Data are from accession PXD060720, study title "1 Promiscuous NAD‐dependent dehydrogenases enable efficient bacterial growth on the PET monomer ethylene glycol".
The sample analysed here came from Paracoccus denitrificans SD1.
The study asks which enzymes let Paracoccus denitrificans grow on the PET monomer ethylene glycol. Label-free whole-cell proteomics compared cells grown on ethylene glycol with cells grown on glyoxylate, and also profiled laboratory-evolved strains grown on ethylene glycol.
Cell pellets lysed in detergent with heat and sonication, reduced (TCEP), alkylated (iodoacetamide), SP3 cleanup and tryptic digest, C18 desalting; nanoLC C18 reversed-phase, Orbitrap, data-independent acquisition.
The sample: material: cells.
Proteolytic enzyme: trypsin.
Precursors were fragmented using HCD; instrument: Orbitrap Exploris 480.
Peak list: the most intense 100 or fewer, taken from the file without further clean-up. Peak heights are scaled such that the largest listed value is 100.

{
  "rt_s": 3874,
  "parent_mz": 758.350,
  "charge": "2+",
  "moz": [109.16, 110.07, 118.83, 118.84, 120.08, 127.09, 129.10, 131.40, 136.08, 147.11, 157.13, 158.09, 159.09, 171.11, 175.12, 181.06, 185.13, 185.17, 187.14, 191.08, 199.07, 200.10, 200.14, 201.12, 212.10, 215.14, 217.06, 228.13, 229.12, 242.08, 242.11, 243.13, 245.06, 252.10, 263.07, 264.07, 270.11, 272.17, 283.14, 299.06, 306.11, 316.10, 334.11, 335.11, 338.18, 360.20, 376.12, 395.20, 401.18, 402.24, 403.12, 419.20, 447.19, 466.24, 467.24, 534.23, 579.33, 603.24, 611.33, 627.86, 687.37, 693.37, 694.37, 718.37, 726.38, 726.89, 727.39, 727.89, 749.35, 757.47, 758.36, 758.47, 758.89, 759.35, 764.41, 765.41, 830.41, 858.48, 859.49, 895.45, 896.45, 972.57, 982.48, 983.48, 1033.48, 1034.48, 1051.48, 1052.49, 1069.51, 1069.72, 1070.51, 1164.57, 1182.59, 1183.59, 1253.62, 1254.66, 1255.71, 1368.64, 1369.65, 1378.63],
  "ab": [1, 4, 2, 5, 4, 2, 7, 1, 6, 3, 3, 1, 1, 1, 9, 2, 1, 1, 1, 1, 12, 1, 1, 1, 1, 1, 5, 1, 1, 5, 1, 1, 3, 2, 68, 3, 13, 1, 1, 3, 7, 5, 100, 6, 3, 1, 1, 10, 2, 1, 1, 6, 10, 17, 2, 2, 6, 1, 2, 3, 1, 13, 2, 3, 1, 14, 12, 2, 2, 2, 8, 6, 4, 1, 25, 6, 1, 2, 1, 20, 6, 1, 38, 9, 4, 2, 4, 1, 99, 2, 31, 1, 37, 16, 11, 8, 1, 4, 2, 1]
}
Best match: M[+15.9949]DALSSMANIAGYR [99%]
Theoretical neutral mass: 1514.6857 Da
Intensity explained: 79%
Species: Paracoccus denitrificans
Observed mass: 1514.685 Da
Assignments: b3 (334.11), y10 (1069.51), b2 (263.07), y9 (982.48), y11 (1182.59), y10 13C (1070.51), y7 (764.41), y8 (895.45), y4 (466.24), y11 13C (1183.59), b3-CH4SO (270.11), y6 (693.37), b2-CH4SO (199.07), y12 (1253.62), b4 (447.19), y3 (395.20), y9 13C (983.48), y1 (175.12), a3 (306.11), y5 (579.33), immonium Y (136.08), y8 13C (896.45), y7 13C (765.41), b3 13C (335.11), a4 (419.20), b3-H2O (316.10), b2 13C (264.07), b2-H2O (245.06), y2 (338.18), internal-AL-CO (157.13), y6 13C (694.37), y4 13C (467.24), b5 (534.23), prec-H2O 2+ (749.35), internal-LS (201.12), internal-AL (185.13), internal-NI (228.13), y1-NH3 (158.09), internal-NI-CO (200.14), b6-H2O (603.24)